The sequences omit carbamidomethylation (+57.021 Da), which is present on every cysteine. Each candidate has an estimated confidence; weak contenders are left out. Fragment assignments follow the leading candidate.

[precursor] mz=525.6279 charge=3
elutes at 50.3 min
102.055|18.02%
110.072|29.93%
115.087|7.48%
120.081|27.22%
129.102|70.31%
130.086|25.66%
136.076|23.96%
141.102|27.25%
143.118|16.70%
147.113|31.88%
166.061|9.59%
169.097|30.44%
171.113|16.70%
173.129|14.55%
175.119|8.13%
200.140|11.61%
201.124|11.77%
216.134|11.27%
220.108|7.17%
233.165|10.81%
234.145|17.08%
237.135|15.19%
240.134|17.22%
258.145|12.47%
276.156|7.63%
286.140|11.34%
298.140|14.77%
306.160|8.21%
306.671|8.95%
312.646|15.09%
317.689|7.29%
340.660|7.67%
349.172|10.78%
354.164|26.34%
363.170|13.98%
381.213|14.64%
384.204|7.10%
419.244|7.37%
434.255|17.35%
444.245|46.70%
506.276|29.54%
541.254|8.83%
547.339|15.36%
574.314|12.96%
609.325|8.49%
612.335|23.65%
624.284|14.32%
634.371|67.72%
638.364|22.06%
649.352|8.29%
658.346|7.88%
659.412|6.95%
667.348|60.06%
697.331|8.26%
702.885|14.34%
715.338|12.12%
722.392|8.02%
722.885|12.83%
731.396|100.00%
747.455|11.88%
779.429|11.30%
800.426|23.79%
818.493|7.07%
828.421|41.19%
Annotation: 102.055 immonium E | 129.102 y1-18 | 130.086 y1-17 | 143.118 a2 | 147.113 y1 | 171.113 b2 | 317.689 y5^2+ | 434.255 y3 | 547.339 y4 | 634.371 y5 | 638.364 y11^2+ | 702.885 y12^2+ | 722.392 y13-18^2+ | 722.885 y13-17^2+ | 731.396 y13^2+ | 747.455 y6 | 800.426 a8 | 818.493 y7 | 828.421 b8
Rank 1: IGEERATAISLMRK, 99%
Elemental formula: C66H119N21O21S
Calculated mass: 1573.8610 Da
Mass error: +0.5 ppm
Intensity explained: 43%
Order taken from the database: E4-T7, M12-R13
Looks chimeric with: HRESNTAGIDIFSK [z=3] - 234.145 y2 | 381.213 y3 | 609.325 y5 | 624.284 b5 | 779.429 y7

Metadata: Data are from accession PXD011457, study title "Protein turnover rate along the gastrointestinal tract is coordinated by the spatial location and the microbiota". The sample originates from Mus musculus. Experimental condition: fraction: SAX fraction pH 11. Peptides were produced with trypsin as the protease. Fragmentation: HCD.